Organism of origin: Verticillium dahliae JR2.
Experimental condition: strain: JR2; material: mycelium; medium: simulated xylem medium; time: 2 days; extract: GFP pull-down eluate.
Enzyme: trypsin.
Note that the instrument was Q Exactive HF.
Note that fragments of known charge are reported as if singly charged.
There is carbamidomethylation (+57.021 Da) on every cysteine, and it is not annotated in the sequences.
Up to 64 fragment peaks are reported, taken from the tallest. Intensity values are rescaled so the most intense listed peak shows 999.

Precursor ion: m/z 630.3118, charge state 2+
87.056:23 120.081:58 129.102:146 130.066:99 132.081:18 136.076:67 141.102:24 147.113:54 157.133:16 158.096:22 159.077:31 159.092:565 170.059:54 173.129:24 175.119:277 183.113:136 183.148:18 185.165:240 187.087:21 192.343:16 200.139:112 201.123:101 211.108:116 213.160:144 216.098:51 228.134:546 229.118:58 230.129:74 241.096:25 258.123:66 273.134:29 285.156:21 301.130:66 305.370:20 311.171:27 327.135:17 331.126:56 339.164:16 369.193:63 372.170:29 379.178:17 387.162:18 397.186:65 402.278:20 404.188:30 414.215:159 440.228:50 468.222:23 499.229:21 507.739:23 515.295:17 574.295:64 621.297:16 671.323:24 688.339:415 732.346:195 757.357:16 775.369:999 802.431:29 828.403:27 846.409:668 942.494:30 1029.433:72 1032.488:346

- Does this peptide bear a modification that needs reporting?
  No, none to report.

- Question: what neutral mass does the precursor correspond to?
  From (m/z − 1.00728) × 2 we get 1258.609 Da.

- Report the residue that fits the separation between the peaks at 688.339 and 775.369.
  Observed 87.030, residue mass 87.032, matched to serine (S).

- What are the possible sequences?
  - LNWASGGGINDR, 99%

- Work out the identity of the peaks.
  87.056 Imm-N | 159.077 AS internal | 159.092 Imm-W | 175.119 y1 | 200.139 a2 | 211.108 b2-17 | 216.098 ASG internal | 228.134 b2 | 230.129 WA-28 internal | 258.123 WA internal | 273.134 NW-28 internal | 285.156 GIN internal | 301.130 NW internal | 372.170 NWA internal | 387.162 y3-17 | 397.186 b3-17 | 404.188 y3 | 414.215 b3 | 468.222 b4-17 | 507.739 y10-18^2+ | 574.295 y5 | 688.339 y7 | 757.357 y8-18 | 775.369 y8 | 828.403 y9-18 | 846.409 y9 | 1032.488 y10

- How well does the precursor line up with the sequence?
  Error +2.9 ppm vs. calculated m/z 630.3100.

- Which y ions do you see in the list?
  y1, y3, y5, y7, y8, y9 and y10.